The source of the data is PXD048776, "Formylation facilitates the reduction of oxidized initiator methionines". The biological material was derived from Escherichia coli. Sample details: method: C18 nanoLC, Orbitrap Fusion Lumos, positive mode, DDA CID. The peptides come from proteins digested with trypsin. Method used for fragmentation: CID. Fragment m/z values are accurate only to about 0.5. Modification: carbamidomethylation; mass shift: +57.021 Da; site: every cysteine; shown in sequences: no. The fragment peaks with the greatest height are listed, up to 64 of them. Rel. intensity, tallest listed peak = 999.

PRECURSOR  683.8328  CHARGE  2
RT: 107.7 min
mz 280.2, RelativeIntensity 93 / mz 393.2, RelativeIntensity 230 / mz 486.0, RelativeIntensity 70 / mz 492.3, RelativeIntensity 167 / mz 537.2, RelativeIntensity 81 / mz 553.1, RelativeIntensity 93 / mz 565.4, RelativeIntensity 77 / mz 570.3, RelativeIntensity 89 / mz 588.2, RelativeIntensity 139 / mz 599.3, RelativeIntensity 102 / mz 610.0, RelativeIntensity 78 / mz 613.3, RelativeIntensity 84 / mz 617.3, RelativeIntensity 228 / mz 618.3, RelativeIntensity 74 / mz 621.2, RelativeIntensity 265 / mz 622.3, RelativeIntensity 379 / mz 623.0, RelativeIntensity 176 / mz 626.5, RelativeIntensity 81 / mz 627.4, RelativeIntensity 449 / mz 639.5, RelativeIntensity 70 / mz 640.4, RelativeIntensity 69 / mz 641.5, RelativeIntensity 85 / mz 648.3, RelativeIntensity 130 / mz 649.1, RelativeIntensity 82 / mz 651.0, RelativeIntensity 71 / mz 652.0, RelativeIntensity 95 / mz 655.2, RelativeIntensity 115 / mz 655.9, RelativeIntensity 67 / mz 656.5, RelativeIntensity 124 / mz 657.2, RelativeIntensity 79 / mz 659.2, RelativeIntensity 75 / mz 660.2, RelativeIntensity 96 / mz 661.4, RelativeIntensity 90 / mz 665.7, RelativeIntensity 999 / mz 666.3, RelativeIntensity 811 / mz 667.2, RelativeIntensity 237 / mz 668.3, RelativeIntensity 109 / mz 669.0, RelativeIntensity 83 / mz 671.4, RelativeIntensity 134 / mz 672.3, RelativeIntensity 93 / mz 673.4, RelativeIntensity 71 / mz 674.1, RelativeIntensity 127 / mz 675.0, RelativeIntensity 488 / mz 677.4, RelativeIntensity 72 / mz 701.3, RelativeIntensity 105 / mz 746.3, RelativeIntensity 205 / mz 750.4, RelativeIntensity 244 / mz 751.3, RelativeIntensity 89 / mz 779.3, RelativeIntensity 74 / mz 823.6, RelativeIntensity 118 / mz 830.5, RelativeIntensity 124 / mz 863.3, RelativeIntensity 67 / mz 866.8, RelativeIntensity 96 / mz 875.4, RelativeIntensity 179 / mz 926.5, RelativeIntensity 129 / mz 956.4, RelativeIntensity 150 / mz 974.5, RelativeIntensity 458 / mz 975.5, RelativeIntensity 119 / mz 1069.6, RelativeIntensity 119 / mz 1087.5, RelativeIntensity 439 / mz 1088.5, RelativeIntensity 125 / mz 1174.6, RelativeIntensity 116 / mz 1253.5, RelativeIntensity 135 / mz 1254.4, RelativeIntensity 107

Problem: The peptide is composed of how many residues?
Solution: 13 amino acid residues.

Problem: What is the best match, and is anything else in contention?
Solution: SLSDTLEEVLSSS (99%)

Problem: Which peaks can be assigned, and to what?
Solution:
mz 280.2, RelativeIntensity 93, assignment y3 / mz 393.2, RelativeIntensity 230, assignment y4 / mz 486.0, RelativeIntensity 70, assignment n/a / mz 492.3, RelativeIntensity 167, assignment y5 / mz 537.2, RelativeIntensity 81, assignment n/a / mz 553.1, RelativeIntensity 93, assignment n/a / mz 565.4, RelativeIntensity 77, assignment n/a / mz 570.3, RelativeIntensity 89, assignment n/a / mz 588.2, RelativeIntensity 139, assignment n/a / mz 599.3, RelativeIntensity 102, assignment b6-18 / mz 610.0, RelativeIntensity 78, assignment n/a / mz 613.3, RelativeIntensity 84, assignment n/a / mz 617.3, RelativeIntensity 228, assignment b6 / mz 618.3, RelativeIntensity 74, assignment b6 isotope / mz 621.2, RelativeIntensity 265, assignment y6 / mz 622.3, RelativeIntensity 379, assignment n/a / mz 623.0, RelativeIntensity 176, assignment n/a / mz 626.5, RelativeIntensity 81, assignment n/a / mz 627.4, RelativeIntensity 449, assignment n/a / mz 639.5, RelativeIntensity 70, assignment n/a / mz 640.4, RelativeIntensity 69, assignment n/a / mz 641.5, RelativeIntensity 85, assignment n/a / mz 648.3, RelativeIntensity 130, assignment n/a / mz 649.1, RelativeIntensity 82, assignment n/a / mz 651.0, RelativeIntensity 71, assignment n/a / mz 652.0, RelativeIntensity 95, assignment n/a / mz 655.2, RelativeIntensity 115, assignment n/a / mz 655.9, RelativeIntensity 67, assignment n/a / mz 656.5, RelativeIntensity 124, assignment n/a / mz 657.2, RelativeIntensity 79, assignment n/a / mz 659.2, RelativeIntensity 75, assignment n/a / mz 660.2, RelativeIntensity 96, assignment n/a / mz 661.4, RelativeIntensity 90, assignment n/a / mz 665.7, RelativeIntensity 999, assignment n/a / mz 666.3, RelativeIntensity 811, assignment n/a / mz 667.2, RelativeIntensity 237, assignment n/a / mz 668.3, RelativeIntensity 109, assignment n/a / mz 669.0, RelativeIntensity 83, assignment n/a / mz 671.4, RelativeIntensity 134, assignment n/a / mz 672.3, RelativeIntensity 93, assignment n/a / mz 673.4, RelativeIntensity 71, assignment n/a / mz 674.1, RelativeIntensity 127, assignment n/a / mz 675.0, RelativeIntensity 488, assignment precursor-18(2+) / mz 677.4, RelativeIntensity 72, assignment n/a / mz 701.3, RelativeIntensity 105, assignment n/a / mz 746.3, RelativeIntensity 205, assignment b7 / mz 750.4, RelativeIntensity 244, assignment y7 / mz 751.3, RelativeIntensity 89, assignment y7 isotope / mz 779.3, RelativeIntensity 74, assignment n/a / mz 823.6, RelativeIntensity 118, assignment n/a / mz 830.5, RelativeIntensity 124, assignment n/a / mz 863.3, RelativeIntensity 67, assignment y8 / mz 866.8, RelativeIntensity 96, assignment n/a / mz 875.4, RelativeIntensity 179, assignment b8 / mz 926.5, RelativeIntensity 129, assignment n/a / mz 956.4, RelativeIntensity 150, assignment b9-18 / mz 974.5, RelativeIntensity 458, assignment b9 / mz 975.5, RelativeIntensity 119, assignment b9 isotope / mz 1069.6, RelativeIntensity 119, assignment b10-18 / mz 1087.5, RelativeIntensity 439, assignment b10 / mz 1088.5, RelativeIntensity 125, assignment b10 isotope / mz 1174.6, RelativeIntensity 116, assignment b11 / mz 1253.5, RelativeIntensity 135, assignment n/a / mz 1254.4, RelativeIntensity 107, assignment n/a

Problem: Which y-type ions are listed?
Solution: y3, y4, y5, y6, y7 and y8.